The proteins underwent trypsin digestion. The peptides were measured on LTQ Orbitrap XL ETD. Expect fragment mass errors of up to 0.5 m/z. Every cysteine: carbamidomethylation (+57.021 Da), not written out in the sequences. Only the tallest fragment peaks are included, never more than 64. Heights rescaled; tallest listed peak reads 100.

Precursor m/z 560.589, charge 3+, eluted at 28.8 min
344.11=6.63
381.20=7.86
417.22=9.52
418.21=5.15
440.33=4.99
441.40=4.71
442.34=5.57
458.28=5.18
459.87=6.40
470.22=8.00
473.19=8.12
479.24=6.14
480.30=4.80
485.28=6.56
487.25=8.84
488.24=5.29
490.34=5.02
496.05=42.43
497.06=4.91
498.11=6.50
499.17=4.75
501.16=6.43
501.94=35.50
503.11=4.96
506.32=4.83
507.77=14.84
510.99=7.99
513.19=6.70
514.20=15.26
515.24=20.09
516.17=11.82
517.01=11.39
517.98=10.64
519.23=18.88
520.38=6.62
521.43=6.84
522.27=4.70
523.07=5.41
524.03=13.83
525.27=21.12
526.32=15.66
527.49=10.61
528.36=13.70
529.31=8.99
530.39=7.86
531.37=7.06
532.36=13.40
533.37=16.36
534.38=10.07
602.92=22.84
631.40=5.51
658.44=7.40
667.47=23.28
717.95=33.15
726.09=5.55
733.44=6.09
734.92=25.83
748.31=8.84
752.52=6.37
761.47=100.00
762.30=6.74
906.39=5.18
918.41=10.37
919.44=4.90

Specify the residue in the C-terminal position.
Lysine, K.

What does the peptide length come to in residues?
A total of 16 residues.

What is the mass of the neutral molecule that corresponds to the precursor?
The m/z less the proton mass (1.00728), all multiplied by 3, is 1678.745 Da.

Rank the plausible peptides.
SASTEGNDGIEATHYK - 99%

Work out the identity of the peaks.
y8++ 459.87
b6-H2O 515.24
b6 533.37
y11++ 602.92
y12++ 667.47
y13++ 717.95
y6 748.31
y14++ 761.47
y8 918.41
y8 isotope 919.44